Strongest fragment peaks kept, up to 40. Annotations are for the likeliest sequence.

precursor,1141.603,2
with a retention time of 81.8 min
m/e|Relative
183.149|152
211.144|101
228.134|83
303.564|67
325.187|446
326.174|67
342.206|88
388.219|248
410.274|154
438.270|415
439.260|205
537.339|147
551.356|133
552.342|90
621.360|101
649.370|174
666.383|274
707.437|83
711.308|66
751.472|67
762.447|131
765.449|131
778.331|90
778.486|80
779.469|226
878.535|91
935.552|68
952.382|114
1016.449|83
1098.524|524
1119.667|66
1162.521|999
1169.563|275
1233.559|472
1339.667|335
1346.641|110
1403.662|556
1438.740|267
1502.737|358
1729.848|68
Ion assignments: 388.219 [y4]; 778.331 [y7 +ENM(+15.99)]; 952.382 [y8 +C(+71.04)]; 1162.521 [y10 +PL]; 1233.559 [y11 +A]; 1346.641 [y12 +L]; 1403.662 [y13 +G]; 1502.737 [y14 +V]; 1729.848 [y16 +NI]; 342.206 [b3 +LDL]; 439.260 [b4 +P]; 552.342 [b5 +I]; 666.383 [b6 +N]; 779.469 [b7 +I]; 878.535 [b8 +V]; 935.552 [b9 +G]; 1119.667 [b11 +LA]; 1098.524 [y10-CH4SO]; 1169.563 [y11-CH4SO]; 1339.667 [y13-CH4SO]; 1438.740 [y14-CH4SO]; 762.447 [b7-NH3]; 751.472 [a7]; 183.149 [LP-CO internal]; 211.144 [LP internal]; 228.134 [IN internal]; 325.187 [PIN internal]; 438.270 [LPIN internal]; 537.339 [PINIV internal]
Best match: LDLPINIVGLAPLC(+71.04)ENM(+15.99)PSGK selected as M+1 (highly likely)
Formula: C100H169N25O31S2
Monoisotopic mass: 2280.1858 Da
Explained intensity: 86%
Precursor neutral mass: 2281.191 Da (M+1 peak)

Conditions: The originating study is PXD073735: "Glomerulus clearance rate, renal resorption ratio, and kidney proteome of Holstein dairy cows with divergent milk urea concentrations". Sample from Bos taurus. Conditions of this sample: strain: German Holstein; material: kidney cortex and medulla; medium: total mixed ration, 15% crude protein. Proteolytic enzyme: trypsin. The instrument in this experiment was Q Exactive HF.